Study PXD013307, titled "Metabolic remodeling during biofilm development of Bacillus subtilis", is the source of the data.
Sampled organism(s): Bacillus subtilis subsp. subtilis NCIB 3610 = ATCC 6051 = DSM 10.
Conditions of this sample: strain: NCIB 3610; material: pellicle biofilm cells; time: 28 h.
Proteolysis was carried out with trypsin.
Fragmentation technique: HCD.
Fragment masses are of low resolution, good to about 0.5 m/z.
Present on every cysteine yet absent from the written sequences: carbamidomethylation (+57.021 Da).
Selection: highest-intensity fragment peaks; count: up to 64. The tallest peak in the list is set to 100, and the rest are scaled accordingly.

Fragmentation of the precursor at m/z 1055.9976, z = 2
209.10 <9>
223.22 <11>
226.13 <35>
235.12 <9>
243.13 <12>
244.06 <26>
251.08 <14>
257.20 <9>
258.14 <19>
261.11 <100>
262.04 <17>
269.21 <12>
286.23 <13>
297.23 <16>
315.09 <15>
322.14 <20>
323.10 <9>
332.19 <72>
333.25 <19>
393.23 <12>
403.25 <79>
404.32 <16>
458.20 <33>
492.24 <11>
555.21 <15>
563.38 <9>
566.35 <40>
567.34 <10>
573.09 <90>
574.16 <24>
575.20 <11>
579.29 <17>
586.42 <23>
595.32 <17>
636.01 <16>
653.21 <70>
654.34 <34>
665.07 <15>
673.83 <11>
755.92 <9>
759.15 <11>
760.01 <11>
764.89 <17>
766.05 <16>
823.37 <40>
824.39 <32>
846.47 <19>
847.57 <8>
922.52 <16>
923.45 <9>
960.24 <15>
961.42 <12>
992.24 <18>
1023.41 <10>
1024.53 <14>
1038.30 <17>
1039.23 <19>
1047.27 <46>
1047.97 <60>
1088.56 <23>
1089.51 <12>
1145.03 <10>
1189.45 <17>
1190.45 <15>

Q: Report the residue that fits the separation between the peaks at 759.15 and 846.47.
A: The distance between the peaks is 87.32, which fits the residue mass of serine (S), 87.03.

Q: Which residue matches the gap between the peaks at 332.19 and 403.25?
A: Gap 71.06: alanine (A), residue mass 71.04.

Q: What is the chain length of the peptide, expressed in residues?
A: The peptide is 19 residues long.

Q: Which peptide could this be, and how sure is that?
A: ERGDDWSNQTVGISYAANK
Confidence: 0.99

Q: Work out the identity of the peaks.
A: 243.13 (y2-H2O) | 244.06 (y2-NH3) | 258.14 (a2) | 261.11 (y2) | 269.21 (b2-NH3) | 286.23 (b2) | 315.09 (a3 or y3-NH3) | 332.19 (y3) | 403.25 (y4) | 404.32 (y4 isotope) | 458.20 (b4) | 555.21 (b5-H2O) | 566.35 (y5) | 567.34 (y5 isotope) | 573.09 (b5) | 574.16 (b5 isotope) | 653.21 (y6) | 654.34 (y6 isotope) | 759.15 (b6) | 823.37 (y8) | 846.47 (b7) | 847.57 (b7 isotope) | 922.52 (y9) | 923.45 (y9 isotope) | 960.24 (b8) | 961.42 (b8 isotope) | 1023.41 (y10) | 1047.27 (p-H2O²⁺) | 1047.97 (p-NH3²⁺) | 1088.56 (b9) | 1089.51 (b9 isotope) | 1189.45 (b10) | 1190.45 (b10 isotope)

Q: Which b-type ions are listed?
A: b2, b4, b5, b6, b7, b8, b9 and b10.